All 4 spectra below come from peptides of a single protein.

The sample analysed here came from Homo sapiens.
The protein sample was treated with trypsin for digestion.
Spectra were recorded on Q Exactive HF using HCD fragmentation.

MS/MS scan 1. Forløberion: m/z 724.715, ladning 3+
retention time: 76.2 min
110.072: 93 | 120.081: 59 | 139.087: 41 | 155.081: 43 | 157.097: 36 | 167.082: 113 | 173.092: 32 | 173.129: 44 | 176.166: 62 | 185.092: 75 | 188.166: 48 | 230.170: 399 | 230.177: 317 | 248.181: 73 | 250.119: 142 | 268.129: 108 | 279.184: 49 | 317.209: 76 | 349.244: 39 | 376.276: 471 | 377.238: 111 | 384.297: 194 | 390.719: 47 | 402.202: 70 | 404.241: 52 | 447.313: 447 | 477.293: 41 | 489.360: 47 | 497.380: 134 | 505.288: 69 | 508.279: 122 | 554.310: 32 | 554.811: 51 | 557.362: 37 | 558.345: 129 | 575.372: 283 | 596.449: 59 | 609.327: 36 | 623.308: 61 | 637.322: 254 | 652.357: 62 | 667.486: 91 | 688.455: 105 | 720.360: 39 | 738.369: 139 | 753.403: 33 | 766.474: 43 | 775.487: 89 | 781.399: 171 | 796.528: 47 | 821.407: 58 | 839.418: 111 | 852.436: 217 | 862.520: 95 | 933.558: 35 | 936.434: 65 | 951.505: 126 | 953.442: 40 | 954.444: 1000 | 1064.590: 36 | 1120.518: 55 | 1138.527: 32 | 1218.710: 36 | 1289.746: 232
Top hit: [TMT6plex]-FMETTDPSTASSLQAK[TMT6plex] [99%]
Matched peaks: F immonium = 120.08, int TA-H2O = 155.08, int PS-CO = 157.10, int PS-H2O = 167.08, int TA = 173.09, int PS = 185.09, cleaved tag = 230.17, a1+ = 349.24, y1+ = 376.28, b1+ = 377.24, y2+ = 447.31, b2+ = 508.28, y3-H2O+ = 557.36, y3-NH3+ = 558.35, y3+ = 575.37, a3+ = 609.33, b3+ = 637.32, y4+ = 688.46, b4-H2O+ = 720.36, b4+ = 738.37, y5+ = 775.49, b5-H2O+ = 821.41, b5+ = 839.42, y6+ = 862.52, y7+ = 933.56, b6-H2O+ = 936.43, b6+ = 954.44, b8-H2O+ = 1120.52, b8+ = 1138.53

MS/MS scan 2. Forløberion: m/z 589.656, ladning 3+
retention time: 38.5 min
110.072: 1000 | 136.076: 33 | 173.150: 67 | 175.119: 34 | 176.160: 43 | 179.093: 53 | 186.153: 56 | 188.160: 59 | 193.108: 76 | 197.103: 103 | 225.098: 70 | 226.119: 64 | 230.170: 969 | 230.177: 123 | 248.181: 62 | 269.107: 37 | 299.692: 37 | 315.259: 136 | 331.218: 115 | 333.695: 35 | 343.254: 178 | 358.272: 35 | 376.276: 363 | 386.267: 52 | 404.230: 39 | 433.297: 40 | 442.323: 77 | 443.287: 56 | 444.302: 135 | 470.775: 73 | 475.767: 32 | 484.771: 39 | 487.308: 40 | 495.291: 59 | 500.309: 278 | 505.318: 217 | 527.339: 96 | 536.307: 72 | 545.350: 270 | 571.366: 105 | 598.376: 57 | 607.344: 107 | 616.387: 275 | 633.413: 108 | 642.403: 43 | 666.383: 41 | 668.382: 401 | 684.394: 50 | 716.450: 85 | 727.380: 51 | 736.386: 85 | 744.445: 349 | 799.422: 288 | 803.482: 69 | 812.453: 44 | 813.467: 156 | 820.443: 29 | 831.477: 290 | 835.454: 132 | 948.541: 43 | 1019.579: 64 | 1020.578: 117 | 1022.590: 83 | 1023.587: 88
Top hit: [TMT6plex]-TLTAQSHMYEK[TMT6plex] [99%]
Matched peaks: H immonium = 110.07, Y immonium = 136.08, int SH-CO = 197.10, int SH = 225.10, cleaved tag = 230.17, int HM = 269.11, b1+ = 331.22, y1+ = 376.28, b2+ = 444.30, b7-H2O++ = 475.77, b7++ = 484.77, y2-H2O+ = 487.31, y2+ = 505.32, b3-H2O+ = 527.34, b3+ = 545.35, b4-H2O+ = 598.38, b4+ = 616.39, y3+ = 668.38, a5+ = 716.45, b5+ = 744.45, y4+ = 799.42, a6+ = 803.48, b6-H2O+ = 813.47, b6+ = 831.48

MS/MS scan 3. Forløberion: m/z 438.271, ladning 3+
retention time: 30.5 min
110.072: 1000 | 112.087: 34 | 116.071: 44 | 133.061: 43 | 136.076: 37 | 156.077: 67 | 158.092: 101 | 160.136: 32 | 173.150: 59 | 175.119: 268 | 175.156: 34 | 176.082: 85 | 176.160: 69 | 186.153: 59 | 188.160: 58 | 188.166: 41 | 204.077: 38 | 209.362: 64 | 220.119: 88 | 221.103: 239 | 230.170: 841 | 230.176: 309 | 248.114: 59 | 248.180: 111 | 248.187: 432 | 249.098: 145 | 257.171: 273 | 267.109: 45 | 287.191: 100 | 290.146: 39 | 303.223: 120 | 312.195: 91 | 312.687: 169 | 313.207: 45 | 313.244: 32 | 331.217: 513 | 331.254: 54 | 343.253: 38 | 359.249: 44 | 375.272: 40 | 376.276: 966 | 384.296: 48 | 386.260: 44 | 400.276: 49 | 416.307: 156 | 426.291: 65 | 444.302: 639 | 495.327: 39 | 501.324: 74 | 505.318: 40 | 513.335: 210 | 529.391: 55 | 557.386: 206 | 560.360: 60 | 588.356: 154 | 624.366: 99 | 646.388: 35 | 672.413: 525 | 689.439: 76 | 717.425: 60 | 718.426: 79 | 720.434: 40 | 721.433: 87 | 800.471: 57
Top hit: [TMT6plex]-TLIDQHK[TMT6plex] [99%]
Matched peaks: H immonium = 110.07, cleaved tag = 230.17, y2++ = 257.17, a1+ = 303.22, y3-NH3++ = 312.69, b1+ = 331.22, y1-NH3+ = 359.25, y1+ = 376.28, a2+ = 416.31, b2-H2O+ = 426.29, b2+ = 444.30, y2-H2O+ = 495.33, y2+ = 513.34, a3+ = 529.39, b3+ = 557.39, y3-NH3+ = 624.37, b4+ = 672.41, b5+ = 800.47

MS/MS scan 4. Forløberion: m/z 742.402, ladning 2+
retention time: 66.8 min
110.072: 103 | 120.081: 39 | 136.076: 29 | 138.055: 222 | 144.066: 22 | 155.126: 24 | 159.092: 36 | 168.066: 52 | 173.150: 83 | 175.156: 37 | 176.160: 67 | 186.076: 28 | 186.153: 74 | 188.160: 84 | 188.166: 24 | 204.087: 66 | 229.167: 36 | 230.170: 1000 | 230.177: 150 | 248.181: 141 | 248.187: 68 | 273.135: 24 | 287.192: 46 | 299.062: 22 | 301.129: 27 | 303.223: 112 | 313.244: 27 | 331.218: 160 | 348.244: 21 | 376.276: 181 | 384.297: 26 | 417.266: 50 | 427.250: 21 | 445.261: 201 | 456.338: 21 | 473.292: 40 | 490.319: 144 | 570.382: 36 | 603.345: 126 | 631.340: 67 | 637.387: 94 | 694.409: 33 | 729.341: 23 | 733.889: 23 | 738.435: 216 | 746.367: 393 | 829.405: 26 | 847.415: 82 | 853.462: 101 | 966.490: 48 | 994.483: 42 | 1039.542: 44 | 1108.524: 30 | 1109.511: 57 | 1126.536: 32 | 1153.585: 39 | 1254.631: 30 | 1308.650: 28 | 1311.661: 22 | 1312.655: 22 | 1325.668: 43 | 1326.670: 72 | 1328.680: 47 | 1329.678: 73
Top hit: [TMT6plex]-TNWDTFNK[TMT6plex] [99%]
Matched peaks: F immonium = 120.08, W immonium = 159.09, cleaved tag = 230.17, int NW-CO = 273.14, int NW = 301.13, a1+ = 303.22, b1+ = 331.22, y1+ = 376.28, a2+ = 417.27, b2-H2O+ = 427.25, b2+ = 445.26, y2-NH3+ = 473.29, y2+ = 490.32, a3+ = 603.35, b3+ = 631.34, y3+ = 637.39, b4-NH3+ = 729.34, precursor-NH3++ = 733.89, y4+ = 738.44, b4+ = 746.37, b5-H2O+ = 829.41, b5+ = 847.42, y5+ = 853.46, a6+ = 966.49, b6+ = 994.48, y6+ = 1039.54, b7+ = 1108.52, y7+ = 1153.59

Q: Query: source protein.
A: Dystonin (DST, Q03001).